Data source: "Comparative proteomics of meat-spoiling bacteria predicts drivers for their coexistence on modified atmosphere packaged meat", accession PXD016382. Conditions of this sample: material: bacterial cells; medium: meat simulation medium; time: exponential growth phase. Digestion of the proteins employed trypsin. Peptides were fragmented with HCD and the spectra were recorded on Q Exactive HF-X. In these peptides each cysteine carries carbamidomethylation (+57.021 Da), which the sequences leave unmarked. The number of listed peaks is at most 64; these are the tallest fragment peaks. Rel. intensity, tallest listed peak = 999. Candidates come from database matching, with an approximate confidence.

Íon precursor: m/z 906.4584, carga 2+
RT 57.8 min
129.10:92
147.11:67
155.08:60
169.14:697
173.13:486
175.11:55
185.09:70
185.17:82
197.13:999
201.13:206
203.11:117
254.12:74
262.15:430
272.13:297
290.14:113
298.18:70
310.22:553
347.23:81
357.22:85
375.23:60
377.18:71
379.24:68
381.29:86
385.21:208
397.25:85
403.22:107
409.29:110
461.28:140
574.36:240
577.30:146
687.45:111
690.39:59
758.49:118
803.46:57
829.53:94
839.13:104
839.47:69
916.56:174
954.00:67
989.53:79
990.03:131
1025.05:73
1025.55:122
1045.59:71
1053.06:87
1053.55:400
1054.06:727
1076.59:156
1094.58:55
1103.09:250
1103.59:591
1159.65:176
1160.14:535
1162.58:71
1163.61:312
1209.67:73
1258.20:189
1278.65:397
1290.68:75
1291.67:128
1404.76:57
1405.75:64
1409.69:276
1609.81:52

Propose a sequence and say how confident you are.
TTSLMDSCSAAILNSLK (0.99)

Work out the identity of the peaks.
147.11 -> y1 | 347.23 -> y3 | 461.28 -> y4 | 574.36 -> y5 | 687.45 -> y6 | 758.49 -> y7 | 829.53 -> y8 | 916.56 -> y9 | 1076.59 -> y10 | 1278.65 -> y12 | 1409.69 -> y13 | 1609.81 -> y15 | 203.11 -> b2 | 290.14 -> b3 | 403.22 -> b4 | 129.10 -> y1-H2O | 185.09 -> b2-H2O | 272.13 -> b3-H2O | 385.21 -> b4-H2O | 175.11 -> a2 | 375.23 -> a4

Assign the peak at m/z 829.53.
m/z 829.53 is y8: the last 8 residues (AAILNSLK), charge 1+.

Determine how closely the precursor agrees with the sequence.
Computed m/z 906.4475, giving +12.0 ppm error.

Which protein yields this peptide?
DUF1846 domain-containing protein (RAK27_14905, A0AAW9JT05, Carnobacterium maltaromaticum), residues 382 to 398.